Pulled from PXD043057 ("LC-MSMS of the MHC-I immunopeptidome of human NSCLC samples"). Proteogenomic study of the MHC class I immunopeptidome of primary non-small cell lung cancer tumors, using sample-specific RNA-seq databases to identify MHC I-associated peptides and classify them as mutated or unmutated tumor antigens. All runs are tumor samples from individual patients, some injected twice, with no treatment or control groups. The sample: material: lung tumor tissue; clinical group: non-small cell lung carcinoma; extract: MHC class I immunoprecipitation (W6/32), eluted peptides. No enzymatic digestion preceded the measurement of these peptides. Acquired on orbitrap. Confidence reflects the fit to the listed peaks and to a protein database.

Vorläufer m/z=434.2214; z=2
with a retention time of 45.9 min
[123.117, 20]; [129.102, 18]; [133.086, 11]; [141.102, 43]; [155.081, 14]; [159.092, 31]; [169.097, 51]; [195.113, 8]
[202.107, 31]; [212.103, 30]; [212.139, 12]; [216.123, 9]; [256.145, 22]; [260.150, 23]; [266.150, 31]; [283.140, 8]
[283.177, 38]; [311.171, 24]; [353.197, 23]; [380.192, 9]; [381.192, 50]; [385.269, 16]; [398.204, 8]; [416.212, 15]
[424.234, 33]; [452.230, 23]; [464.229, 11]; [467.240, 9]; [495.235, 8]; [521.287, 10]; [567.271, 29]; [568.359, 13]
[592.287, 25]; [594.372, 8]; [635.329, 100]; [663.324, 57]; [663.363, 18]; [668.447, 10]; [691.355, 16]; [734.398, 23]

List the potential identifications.
1) APPWPGGVS 98%

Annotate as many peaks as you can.
| m/z | ion |
|---|---|
| 416.212 | y5 |
| 169.097 | b2 |
| 266.150 | b3 |
| 452.230 | b4 |
| 663.324 | b7 |
| 398.204 | y5-H2O |
| 141.102 | a2 |
| 424.234 | a4 |
| 635.329 | a7 |
| 212.103 | int. PGG |
| 311.171 | int. PGGV |
| 381.192 | int. PPW |
| 495.235 | int. PWPGG |
| 592.287 | int. PPWPGG |
| 159.092 | imm. W |